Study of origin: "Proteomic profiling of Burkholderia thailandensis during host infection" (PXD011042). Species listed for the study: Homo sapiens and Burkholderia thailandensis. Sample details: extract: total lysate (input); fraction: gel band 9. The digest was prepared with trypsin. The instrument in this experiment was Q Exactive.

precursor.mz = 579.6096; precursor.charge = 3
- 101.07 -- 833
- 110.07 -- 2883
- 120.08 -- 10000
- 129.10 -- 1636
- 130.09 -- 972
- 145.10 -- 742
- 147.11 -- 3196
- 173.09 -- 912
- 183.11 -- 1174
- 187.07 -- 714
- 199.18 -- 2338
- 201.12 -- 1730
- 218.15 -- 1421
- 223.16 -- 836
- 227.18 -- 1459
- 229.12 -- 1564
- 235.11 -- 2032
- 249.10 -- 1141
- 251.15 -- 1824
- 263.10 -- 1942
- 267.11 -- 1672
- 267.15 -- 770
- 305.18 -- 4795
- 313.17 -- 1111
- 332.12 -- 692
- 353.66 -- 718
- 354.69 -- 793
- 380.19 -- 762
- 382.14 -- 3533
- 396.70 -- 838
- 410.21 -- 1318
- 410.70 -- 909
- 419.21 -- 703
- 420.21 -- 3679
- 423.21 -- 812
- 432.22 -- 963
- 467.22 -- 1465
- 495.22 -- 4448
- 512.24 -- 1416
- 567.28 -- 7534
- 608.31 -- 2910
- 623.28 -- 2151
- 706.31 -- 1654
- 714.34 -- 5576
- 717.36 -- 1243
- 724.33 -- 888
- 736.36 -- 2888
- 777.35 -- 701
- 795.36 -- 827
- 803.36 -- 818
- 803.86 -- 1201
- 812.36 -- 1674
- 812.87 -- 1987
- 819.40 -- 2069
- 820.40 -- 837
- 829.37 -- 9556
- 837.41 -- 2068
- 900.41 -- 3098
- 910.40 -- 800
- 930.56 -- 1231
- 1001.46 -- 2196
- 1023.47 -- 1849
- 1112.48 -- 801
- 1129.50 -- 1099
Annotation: 147.11 y1, 218.15 y2, 305.18 y3, 420.21 y4, 567.28 y5, 714.34 y6, 829.37 y7, 900.41 y8, 1001.46 y9, 229.12 b2, 495.22 b4, 608.31 b5, 736.36 b6, 837.41 b7, 419.21 b7²⁺, 1023.47 b9, 512.24 b9²⁺, 129.10 y1-H2O, 130.09 y1-NH3, 1112.48 y10-NH3, 803.36 y14-H2O²⁺, 803.86 y14-NH3²⁺, 819.40 b7-H2O, 201.12 a2, 467.22 a4, 145.10 int(TA-CO), 173.09 int(TA), 187.07 int(AD), 223.16 int(HL-CO), 235.11 int(DF-CO), 249.10 int(EH-H2O), 251.15 int(HL), 263.10 int(DF), 267.11 int(EH), 380.19 int(EHL), 382.14 int(DEH), 101.07 Q immonium, 110.07 H immonium, 120.08 F immonium
ID: LDEHLQTADFFDSAK (0.99)
Precursor mass error: +0.9 ppm
Bonds covered: 12 of 14
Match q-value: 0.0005
Source protein: YceI-like domain protein (C7S16_2065, A0AAW9CZ00)
Protein positions: 87-101